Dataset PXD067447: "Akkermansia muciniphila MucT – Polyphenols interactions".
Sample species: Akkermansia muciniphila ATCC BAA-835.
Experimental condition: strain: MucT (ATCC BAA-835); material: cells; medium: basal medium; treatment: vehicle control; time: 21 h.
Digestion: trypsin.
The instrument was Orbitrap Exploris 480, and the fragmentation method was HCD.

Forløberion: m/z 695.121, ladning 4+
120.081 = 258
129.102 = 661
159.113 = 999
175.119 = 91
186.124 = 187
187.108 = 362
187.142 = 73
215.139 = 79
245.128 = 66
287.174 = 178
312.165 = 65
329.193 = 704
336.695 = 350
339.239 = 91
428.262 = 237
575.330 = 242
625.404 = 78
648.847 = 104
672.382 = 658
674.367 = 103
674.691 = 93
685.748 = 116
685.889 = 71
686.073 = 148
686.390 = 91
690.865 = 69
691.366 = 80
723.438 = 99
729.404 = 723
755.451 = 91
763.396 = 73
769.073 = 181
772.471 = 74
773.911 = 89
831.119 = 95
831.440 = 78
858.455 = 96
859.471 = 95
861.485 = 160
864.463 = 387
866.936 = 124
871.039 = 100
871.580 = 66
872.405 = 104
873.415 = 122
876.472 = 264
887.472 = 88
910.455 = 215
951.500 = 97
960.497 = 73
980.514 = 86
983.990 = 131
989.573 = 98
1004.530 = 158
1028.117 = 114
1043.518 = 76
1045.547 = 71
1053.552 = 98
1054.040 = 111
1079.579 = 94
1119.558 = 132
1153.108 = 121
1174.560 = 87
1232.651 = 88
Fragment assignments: a2 = 159.11; y7 = 729.40; y3 = 329.19; y6 = 672.38; y24+++ = 864.46; b2 = 187.11; y6++ = 336.70; y8 = 876.47; imm F = 120.08; y5 = 575.33; y4 = 428.26; y17++ = 910.46; internal GK = 186.12; y21+++ = 769.07; internal TGK = 287.17; y9 = 1004.53; y10 = 1119.56; y18++ = 983.99; y16++ = 866.94; y21++ = 1153.11; b20++ = 1053.55; b18++ = 951.50; internal KPI = 339.24; y1 = 175.12; y14++ = 773.91; y11 = 1232.65; b17++ = 887.47; p-NH3++++ = 690.87; internal PF = 245.13; y3-NH3 = 312.17
Ranked matches: {"SVTGKPIKFSGEGEKLDQFGPFVPGR": "99%"}
Modified residues: none | Chemical formula: C127H197N33O37 | Theoretical neutral mass: 2776.4548 Da | Share of listed intensity explained: 66% | Cleavages seen: 16 of 25 | Protein: Signal recognition particle protein (ffh, B2UPS9) | Protein positions: 262-287 | Organism: Akkermansia muciniphila | Neutral mass: 2776.455 Da | Order taken from the database: S1-V2, T3-K5, P6-K8, G11-E12, G13-K15, P24-G25